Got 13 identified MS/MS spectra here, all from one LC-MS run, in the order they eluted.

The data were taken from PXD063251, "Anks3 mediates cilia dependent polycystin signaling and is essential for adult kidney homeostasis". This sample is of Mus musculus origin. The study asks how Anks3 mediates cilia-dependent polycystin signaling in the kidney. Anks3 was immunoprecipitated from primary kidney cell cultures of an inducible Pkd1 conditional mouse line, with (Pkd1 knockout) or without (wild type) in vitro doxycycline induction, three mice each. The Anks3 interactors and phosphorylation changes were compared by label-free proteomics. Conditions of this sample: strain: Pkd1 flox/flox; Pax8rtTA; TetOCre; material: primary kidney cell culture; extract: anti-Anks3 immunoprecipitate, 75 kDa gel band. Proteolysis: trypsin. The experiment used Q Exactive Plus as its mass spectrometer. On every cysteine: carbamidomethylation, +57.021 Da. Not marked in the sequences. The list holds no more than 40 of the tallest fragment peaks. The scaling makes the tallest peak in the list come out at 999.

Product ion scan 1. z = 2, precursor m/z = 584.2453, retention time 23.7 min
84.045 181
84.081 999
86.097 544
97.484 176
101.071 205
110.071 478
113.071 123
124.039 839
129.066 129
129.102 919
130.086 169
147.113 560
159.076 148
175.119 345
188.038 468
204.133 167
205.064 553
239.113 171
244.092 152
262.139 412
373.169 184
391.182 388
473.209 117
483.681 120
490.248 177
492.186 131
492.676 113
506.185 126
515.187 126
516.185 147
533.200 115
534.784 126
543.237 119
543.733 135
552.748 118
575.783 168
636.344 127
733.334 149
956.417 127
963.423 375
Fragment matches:
mz,ion
84.081,imm(K-NH3)
129.102,y1-H2O
147.113,y1
205.064,b2
262.139,y2
391.182,y3
963.423,y8
373.169,y3-H2O
84.045,imm(E-H2O)
490.248,y4
130.086,y1-NH3
733.334,y6
473.209,y8-H2O(2+)
Proposed sequence: GM(ox)TENEVEDK (very strong, 99%)
Share of listed intensity explained: 47% | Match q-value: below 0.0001 | Source protein: Cullin-2 (Cul2, Q9D4H8)

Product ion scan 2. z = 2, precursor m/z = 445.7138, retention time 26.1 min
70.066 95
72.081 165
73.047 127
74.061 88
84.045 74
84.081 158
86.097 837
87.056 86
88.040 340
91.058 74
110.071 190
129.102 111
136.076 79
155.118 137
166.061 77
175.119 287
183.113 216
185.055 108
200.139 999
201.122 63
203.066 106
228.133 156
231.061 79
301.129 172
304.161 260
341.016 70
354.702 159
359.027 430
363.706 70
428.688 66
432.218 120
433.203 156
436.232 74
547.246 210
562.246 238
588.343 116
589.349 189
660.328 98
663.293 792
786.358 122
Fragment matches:
mz,ion
200.139,a2
86.097,imm(L/I)
663.293,y5
175.119,y1
304.161,y2
562.246,y4
228.133,b2
433.203,y3
74.061,imm(T)
87.056,a1
84.045,imm(E-H2O)
Proposed sequence: NLTEEER (very strong, 99%)
Share of listed intensity explained: 50% | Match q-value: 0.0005 | Source protein: Microfibrillar-associated protein 1A (Mfap1a, C0HKD8)

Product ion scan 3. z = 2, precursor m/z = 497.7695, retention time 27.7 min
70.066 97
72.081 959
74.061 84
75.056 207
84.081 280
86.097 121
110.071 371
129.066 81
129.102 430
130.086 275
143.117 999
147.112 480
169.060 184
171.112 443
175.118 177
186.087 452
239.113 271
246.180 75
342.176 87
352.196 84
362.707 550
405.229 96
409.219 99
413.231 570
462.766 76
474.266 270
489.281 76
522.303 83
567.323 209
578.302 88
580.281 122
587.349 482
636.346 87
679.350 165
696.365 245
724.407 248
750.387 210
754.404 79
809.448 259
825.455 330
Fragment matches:
mz,ion
186.087,b2
84.081,imm(K-NH3)
809.448,y6
696.365,y5
567.323,y4
169.060,b2-NH3
175.118,y1
86.097,imm(L/I)
405.229,y6(2+)
74.061,imm(T)
Proposed sequence: GQLETYKR (very strong, 99%)
Share of listed intensity explained: 20% | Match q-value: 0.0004 | Source protein: Protein Hook homolog 3 (Hook3, Q8BUK6)
Probably co-isolated: AVTHLNNVK [z=2] - y1 147.112, b2 171.112, y2 246.180, b4 409.219, y4 474.266, b5 522.303, y5 587.349, b6 636.346, y6 724.407, b7 750.387, y7 825.455

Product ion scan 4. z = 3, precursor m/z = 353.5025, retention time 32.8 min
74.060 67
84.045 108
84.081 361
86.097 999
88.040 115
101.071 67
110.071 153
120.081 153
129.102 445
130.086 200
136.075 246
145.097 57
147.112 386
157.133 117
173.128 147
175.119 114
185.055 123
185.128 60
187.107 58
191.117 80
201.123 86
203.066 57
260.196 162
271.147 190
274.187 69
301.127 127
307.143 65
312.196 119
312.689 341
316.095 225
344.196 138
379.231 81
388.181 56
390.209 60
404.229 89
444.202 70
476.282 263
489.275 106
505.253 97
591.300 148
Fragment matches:
mz,ion
86.097,imm(L/I)
129.102,y1-H2O
147.112,y1
84.081,imm(K-NH3)
130.086,y1-NH3
110.071,imm(H)
88.040,a1
444.202,y3
74.060,y1(2+)
307.143,y2
203.066,a2
Proposed sequence: DDVTALHCK (strong, 90%)
Share of listed intensity explained: 44% | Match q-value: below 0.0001 | Source protein: Signal recognition particle subunit SRP72 (Srp72, F8VQC1)

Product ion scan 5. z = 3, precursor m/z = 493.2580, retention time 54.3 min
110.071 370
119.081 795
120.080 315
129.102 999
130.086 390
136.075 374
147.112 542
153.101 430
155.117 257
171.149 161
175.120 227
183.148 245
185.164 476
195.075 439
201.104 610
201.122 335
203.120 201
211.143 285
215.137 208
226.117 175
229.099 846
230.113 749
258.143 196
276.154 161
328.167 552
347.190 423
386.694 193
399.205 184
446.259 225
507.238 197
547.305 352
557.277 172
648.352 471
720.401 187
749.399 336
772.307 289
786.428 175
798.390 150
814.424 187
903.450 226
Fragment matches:
mz,ion
129.102,y1-H2O
230.113,b2
328.167,internal-PMV
147.112,y1
648.352,y6
347.190,y3
130.086,y1-NH3
547.305,y5
749.399,y7
446.259,y4
258.143,y2-H2O
399.205,internal-PMVA
557.277,b5
276.154,y2
Proposed sequence: TQPMVATTTTVAEK (very strong, 99%)
Share of listed intensity explained: 41% | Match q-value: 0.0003 | Source protein: Methyl-CpG-binding protein 2 (Mecp2, Q9Z2D6)

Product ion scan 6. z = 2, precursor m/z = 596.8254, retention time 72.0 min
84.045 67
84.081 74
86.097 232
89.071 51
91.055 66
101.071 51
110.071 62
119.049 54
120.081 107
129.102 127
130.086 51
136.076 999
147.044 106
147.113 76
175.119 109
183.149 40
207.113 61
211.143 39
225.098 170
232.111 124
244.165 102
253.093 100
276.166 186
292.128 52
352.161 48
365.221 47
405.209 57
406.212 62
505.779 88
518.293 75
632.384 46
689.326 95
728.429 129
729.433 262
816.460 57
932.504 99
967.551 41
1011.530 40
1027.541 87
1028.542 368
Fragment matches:
mz,ion
1028.542,b9-H2O
86.097,imm(L/I)
225.098,a2
129.102,y1-H2O
120.081,imm(F)
244.165,y2
253.093,b2
147.113,y1
84.081,imm(K-NH3)
110.071,imm(H)
130.086,y1-NH3
352.161,b3
Proposed sequence: DHVLHVTFPK (strong, 90%)
Share of listed intensity explained: 32% | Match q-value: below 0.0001 | Source protein: Poly(A)-specific ribonuclease PARN (Parn, Q8VDG3)

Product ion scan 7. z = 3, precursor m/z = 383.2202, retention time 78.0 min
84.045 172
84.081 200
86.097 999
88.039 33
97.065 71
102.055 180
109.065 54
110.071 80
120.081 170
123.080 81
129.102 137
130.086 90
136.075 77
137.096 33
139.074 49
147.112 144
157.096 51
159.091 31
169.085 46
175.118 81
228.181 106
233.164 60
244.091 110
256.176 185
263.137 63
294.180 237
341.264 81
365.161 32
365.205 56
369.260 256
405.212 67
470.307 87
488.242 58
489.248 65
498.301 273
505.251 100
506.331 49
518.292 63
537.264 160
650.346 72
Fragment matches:
mz,ion
86.097,imm(L/I)
498.301,b4
369.260,b3
294.180,y2
84.081,imm(K-NH3)
256.176,b2
102.055,imm(E)
84.045,imm(E-H2O)
120.081,b2-NH3(2+)
537.264,y4
147.112,y1
129.102,y1-H2O
244.091,internal-DQ
228.181,a2
130.086,y1-NH3
470.307,a4
341.264,a3
650.346,y5
405.212,y3-NH3
88.039,imm(D)
Proposed sequence: RVLELDQFK (very strong, 99%)
Share of listed intensity explained: 76% | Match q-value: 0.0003 | Source protein: X-ray repair cross-complementing protein 6 (Xrcc6, P23475)

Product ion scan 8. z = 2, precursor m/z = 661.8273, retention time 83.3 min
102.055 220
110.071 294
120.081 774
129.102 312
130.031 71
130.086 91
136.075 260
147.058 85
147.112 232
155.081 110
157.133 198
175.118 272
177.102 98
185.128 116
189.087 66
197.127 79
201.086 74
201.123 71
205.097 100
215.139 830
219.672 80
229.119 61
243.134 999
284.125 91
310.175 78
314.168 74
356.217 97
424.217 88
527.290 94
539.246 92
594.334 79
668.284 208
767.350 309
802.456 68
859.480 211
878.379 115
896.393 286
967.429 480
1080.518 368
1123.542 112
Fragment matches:
mz,ion
243.134,b2
215.139,a2
967.429,y8
1080.518,y9
129.102,y1-H2O
767.350,y6
896.393,y7
136.075,imm(Y)
147.112,y1
102.055,imm(E)
668.284,y5
157.133,internal-LA-CO
185.128,internal-LA
878.379,y7-H2O
356.217,b3
539.246,y4
130.086,y1-NH3
424.217,y3
310.175,y2
201.086,internal-AE
314.168,internal-ELA
201.123,internal-EV-CO
229.119,internal-EV
Proposed sequence: LELAEVEDNYK (very strong, 99%)
Share of listed intensity explained: 68% | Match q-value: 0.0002 | Source protein: Tax1-binding protein 1 homolog (Tax1bp1, Q3UKC1)

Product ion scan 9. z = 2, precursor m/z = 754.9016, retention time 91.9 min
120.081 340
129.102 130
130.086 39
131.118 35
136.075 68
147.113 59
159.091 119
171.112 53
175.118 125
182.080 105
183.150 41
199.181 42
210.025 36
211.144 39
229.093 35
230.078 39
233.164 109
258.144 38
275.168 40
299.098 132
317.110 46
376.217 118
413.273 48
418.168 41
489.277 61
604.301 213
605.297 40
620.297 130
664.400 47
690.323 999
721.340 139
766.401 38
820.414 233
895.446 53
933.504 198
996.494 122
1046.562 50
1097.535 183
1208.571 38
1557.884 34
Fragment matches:
mz,ion
604.301,y10-H2O(2+)
1097.535,y9
129.102,y1-H2O
996.494,y8
376.217,y3
136.075,imm(Y)
147.113,y1
895.446,y7
171.112,b2
275.168,y2
130.086,y1-NH3
1208.571,y10-NH3
766.401,y6
258.144,y2-NH3
Proposed sequence: LGLQTTENYLTQK (very strong, 99%)
Share of listed intensity explained: 27% | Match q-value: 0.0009 | Source protein: Cilia- and flagella-associated protein 97 (Cfap97, Q6ZPR1)

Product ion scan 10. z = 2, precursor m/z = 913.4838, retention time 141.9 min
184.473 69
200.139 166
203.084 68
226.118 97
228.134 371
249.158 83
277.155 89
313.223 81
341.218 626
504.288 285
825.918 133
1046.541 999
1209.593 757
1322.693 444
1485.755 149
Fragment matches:
mz,ion
1046.541,y9
1209.593,y10
341.218,b3
1322.693,y11
228.134,b2
504.288,b4
200.139,a2
1485.755,y12
226.118,internal-PQ
277.155,internal-LY
249.158,internal-LY-CO
313.223,a3
Proposed sequence: NLLYIYPQSLNFANR (strong, 90%)
Share of listed intensity explained: 94% | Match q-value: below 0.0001 | Source protein: Dedicator of cytokinesis protein 7 (Dock7, Q8R1A4)

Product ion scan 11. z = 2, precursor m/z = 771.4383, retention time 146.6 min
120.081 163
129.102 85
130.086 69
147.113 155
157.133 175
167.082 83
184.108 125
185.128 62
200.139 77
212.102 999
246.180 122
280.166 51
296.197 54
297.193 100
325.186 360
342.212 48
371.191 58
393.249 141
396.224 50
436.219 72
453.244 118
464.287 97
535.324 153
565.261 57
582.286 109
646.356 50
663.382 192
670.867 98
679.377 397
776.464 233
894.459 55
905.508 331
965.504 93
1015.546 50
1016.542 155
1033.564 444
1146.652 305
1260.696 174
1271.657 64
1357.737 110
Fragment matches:
mz,ion
212.102,internal-PN
1033.564,y9
679.377,y12(2+)
325.186,internal-LPN
905.508,y8
1146.652,y10
776.464,y7
663.382,y6
157.133,a2
1260.696,y11
120.081,imm(F)
1016.542,y9-NH3
147.113,y1
535.324,y5
393.249,y3
184.108,internal-PN-CO
246.180,y2
453.244,internal-PNIQ
1357.737,y12
582.286,internal-PNIQE
670.867,y12-NH3(2+)
464.287,y4
129.102,y1-H2O
130.086,y1-NH3
185.128,b2
371.191,internal-IQE
396.224,b4
646.356,y6-NH3
Proposed sequence: ALPNIQEIQAAFVK (very strong, 99%)
Share of listed intensity explained: 87% | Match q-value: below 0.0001 | Source protein: Myotubularin-related protein 10 (Mtmr10, Q7TPM9)

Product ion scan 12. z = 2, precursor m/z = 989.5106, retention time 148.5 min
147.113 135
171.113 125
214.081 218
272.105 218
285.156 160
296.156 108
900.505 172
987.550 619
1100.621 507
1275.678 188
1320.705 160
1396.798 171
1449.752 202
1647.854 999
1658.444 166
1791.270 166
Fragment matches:
mz,ion
1647.854,y15
987.550,y9
1100.621,y10
214.081,b3-H2O
1449.752,y13
900.505,y8
1320.705,y12
147.113,y1
171.113,internal-GL
Proposed sequence: GSSVPTEGYISGLLNDIQK (strong, 90%)
Share of listed intensity explained: 73% | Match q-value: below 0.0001 | Source protein: Serine/threonine-protein kinase PAK 6 (Pak6, Q3ULB5)

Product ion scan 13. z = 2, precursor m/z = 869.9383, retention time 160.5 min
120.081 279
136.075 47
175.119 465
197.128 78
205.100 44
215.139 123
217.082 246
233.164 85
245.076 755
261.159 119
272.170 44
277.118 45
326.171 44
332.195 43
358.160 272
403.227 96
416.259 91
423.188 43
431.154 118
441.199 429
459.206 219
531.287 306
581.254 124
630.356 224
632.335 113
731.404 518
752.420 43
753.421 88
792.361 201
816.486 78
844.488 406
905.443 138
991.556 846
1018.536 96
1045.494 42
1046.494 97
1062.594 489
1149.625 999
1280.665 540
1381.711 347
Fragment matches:
mz,ion
1149.625,y10
991.556,y8
245.076,b2
1280.665,y11
731.404,y6
1062.594,y9
175.119,y1
441.199,b4-H2O
844.488,y7
1381.711,y12
531.287,y4
120.081,imm(F)
358.160,b3
217.082,a2
630.356,y5
459.206,b4
215.139,internal-LT
261.159,internal-FL
403.227,y3
233.164,internal-FL-CO
197.128,internal-LT-H2O
332.195,internal-AFL
Proposed sequence: DELTMSAFLTVQLDR (very strong, 99%)
Share of listed intensity explained: 84% | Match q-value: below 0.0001 | Source protein: Scinderin (Scin, Q60604)